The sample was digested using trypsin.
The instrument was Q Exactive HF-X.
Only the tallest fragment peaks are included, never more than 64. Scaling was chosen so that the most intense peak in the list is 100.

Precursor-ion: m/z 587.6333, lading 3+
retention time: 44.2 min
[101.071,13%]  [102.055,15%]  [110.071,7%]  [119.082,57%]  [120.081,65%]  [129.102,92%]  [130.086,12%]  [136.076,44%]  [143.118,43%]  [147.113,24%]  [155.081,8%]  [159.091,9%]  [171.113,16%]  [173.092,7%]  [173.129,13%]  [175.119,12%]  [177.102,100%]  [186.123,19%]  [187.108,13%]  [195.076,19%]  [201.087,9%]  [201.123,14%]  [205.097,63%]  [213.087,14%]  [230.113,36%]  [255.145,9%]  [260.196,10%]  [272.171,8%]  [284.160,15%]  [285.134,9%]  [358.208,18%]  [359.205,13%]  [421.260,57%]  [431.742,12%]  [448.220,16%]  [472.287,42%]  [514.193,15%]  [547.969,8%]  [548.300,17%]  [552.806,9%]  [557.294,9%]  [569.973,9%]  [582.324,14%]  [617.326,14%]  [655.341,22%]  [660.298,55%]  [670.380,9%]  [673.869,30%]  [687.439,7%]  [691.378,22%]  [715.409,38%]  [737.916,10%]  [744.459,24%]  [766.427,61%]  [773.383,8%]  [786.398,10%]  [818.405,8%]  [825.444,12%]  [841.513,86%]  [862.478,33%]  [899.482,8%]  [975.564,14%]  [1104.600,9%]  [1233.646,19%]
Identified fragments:
147.113  y1
448.220  y3
660.298  y5
773.383  y6
171.113  b2
825.444  b8
129.102  y1-18
130.086  y1-17
143.118  a2
101.071  immonium Q
136.076  immonium Y
159.091  immonium W
First choice: AVPK(cm)GSVQYLPDWDK
How sure: 35%
Lower-ranked matches: n/a
Neutral mass: 1759.878 Da